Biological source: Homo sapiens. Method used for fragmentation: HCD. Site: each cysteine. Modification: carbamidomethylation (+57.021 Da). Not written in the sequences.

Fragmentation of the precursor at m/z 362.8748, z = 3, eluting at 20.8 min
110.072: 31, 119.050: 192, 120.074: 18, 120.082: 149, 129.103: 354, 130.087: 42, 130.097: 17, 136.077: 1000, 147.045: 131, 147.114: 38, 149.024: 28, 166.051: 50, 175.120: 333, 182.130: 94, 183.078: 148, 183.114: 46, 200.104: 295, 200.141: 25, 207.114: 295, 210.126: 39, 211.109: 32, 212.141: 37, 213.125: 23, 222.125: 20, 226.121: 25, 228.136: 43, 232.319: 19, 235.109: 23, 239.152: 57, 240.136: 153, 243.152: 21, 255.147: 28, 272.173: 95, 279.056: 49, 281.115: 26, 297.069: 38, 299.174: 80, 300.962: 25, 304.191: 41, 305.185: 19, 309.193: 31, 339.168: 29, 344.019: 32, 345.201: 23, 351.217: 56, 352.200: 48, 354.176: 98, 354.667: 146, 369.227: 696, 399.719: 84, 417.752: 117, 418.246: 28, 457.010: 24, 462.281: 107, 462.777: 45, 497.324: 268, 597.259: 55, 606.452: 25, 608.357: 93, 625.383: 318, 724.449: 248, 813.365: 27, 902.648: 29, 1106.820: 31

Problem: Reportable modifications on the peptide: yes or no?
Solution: No, none to report.

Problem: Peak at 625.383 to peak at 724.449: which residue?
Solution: Here the gap is 99.066, a match for valine (V) with its residue mass of 99.068.

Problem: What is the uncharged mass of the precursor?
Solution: Evaluating 3 × (m/z − 1.00728) gives 1085.603 Da.

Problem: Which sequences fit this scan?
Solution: YAQVQKPPR
Match confidence: almost certain, 99%

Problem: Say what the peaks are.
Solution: immonium Y at 136.077 | y1 at 175.120 | internal AQ at 200.104 | internal QV-28 at 200.141 | a2 at 207.114 | internal QV at 228.136 | b2 at 235.109 | y2-17 at 255.147 | y2 at 272.173 | internal AQV at 299.174 | y3-18 at 351.217 | y3-17 at 352.200 | y3 at 369.227 | y7-17^2 at 418.246 | y8^2 at 462.281 | y4 at 497.324 | y5-17 at 608.357 | y5 at 625.383 | y6 at 724.449

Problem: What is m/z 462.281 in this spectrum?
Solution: The peak at m/z 462.281 is assigned to y8^2, which represents the last 8 residues (AQVQKPPR), charge 2+.

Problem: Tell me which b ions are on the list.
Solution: b2.

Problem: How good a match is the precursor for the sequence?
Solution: The calculated value is m/z 362.8733, and the resulting error is +4.0 ppm.